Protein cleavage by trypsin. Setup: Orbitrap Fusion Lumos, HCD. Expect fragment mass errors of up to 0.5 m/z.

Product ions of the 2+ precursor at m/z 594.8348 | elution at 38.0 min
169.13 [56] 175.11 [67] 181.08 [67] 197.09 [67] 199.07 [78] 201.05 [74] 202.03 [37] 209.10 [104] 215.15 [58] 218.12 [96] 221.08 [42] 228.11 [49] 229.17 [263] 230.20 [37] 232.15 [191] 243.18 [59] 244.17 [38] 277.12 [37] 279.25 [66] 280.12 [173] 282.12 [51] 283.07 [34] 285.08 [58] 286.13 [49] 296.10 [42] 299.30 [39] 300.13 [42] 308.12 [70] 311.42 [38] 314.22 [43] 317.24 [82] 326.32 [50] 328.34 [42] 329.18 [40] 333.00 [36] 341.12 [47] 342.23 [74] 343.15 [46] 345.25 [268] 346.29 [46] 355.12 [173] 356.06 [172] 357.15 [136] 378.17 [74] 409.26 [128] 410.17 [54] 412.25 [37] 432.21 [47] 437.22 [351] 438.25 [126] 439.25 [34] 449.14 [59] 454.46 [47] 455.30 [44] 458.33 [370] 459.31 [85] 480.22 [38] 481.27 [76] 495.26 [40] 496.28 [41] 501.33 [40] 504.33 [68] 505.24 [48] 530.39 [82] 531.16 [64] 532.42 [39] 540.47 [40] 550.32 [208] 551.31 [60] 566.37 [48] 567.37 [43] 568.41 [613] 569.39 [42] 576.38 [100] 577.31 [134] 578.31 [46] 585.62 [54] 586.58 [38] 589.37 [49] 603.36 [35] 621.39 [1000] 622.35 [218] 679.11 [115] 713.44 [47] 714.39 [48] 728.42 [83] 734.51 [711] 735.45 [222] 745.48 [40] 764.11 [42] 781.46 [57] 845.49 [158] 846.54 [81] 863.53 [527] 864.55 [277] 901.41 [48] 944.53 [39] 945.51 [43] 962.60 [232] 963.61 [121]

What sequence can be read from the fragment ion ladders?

The neutral mass is 1187.655 Da for the 2+ precursor at m/z 594.8348.

y series, read from the C-terminus, starting from water plus a proton (19.018):
y1 175.11: +156.09 = R
y2 232.15: +57.04 = G
y3 345.25: +113.10 = L/I
y4 458.33: +113.08 = L/I
y5 621.39: +163.06 = Y
y6 734.51: +113.12 = L/I
y7 863.53: +129.02 = E
y8 962.60: +99.07 = V
Subtracting the last y ion from MH+: 226.06 = a gap consistent with E + P, or L/I + L/I

That gives <gap 226.06>VELYLLGR; these steps do not settle the rest. Any L could be I.

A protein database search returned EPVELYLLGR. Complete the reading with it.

226.06: EP, 226.095 by calculation
Calculated mass 1187.655 Da; observed 1187.655 Da.

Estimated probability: 99%
Matched peaks: 175.11 = y1, 199.07 = a2, 209.10 = b2-H2O, 215.15 = y2-NH3, 232.15 = y2, 308.12 = b3-H2O, 345.25 = y3, 437.22 = b4-H2O, 438.25 = b4-H2O isotope, 458.33 = y4, 459.31 = y4 isotope, 530.39 = y9++, 550.32 = b5-H2O, 551.31 = b5-H2O isotope, 568.41 = b5, 569.39 = b5 isotope, 621.39 = y5, 622.35 = y5 isotope, 713.44 = b6-H2O, 734.51 = y6, 735.45 = y6 isotope, 845.49 = y7-H2O, 863.53 = y7, 864.55 = y7 isotope, 944.53 = y8-H2O, 962.60 = y8, 963.61 = y8 isotope